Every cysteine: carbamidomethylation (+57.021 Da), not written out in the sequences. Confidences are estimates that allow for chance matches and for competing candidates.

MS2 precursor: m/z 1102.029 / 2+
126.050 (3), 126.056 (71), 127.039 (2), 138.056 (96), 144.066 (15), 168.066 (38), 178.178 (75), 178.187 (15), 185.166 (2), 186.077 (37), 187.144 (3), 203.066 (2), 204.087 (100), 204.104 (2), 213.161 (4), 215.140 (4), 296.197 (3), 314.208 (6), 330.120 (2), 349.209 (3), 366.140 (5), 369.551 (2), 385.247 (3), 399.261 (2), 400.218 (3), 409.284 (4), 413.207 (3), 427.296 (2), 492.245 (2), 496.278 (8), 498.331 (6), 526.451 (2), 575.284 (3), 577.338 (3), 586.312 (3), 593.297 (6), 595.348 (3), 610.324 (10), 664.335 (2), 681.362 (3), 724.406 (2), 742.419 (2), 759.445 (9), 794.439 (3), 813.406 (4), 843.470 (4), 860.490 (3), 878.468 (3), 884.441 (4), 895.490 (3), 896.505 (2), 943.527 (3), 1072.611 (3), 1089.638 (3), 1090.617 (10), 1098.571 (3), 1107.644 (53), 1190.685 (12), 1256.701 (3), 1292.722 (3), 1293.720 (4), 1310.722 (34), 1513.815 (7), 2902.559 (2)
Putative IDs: {"VLTLAN(+1095.40)FTTK": "strong, 90%"}
PTMs: an N-glycan of composition HexNAc3Hex3 on N6
Monoisotopic mass: 2202.0302 Da
Intensity explained: 67%
Bond coverage: 7 of 9
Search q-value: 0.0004
Source protein: Thy-1 membrane glycoprotein (Thy1, P01831)
Position in protein: 89-98
Neutral mass: 2202.043 Da
Stretches of unproven order: V1-L2, T9-K10
Annotation:
349.21  y3
496.28  y4
610.32  y5
681.36  y6
794.44  y7
895.49  y8
213.16  b2
314.21  b3
427.30  b4
498.33  b5
759.45  b7
860.49  b8
593.30  y5-NH3
664.34  y6-NH3
878.47  y8-NH3
296.20  b3-H2O
409.28  b4-H2O
595.35  b6-NH3
742.42  b7-NH3
843.47  b8-NH3
943.53  b9-H2O
185.17  a2
138.06  HexNAc fragment oxonium
144.07  HexNAc fragment oxonium
168.07  HexNAc-2H2O oxonium
186.08  HexNAc-H2O oxonium
204.09  HexNAc oxonium
366.14  HexHexNAc oxonium
1107.64  Y0
1310.72  Y1
1513.82  Y2
187.14  int LT-CO
215.14  int LT
399.26  int LTLA
400.22  int TLAN

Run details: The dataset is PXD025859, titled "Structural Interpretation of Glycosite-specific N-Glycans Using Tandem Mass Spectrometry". The digestion used trypsin. The measurements used Orbitrap Fusion Lumos as the mass spectrometer and HCD for fragmentation.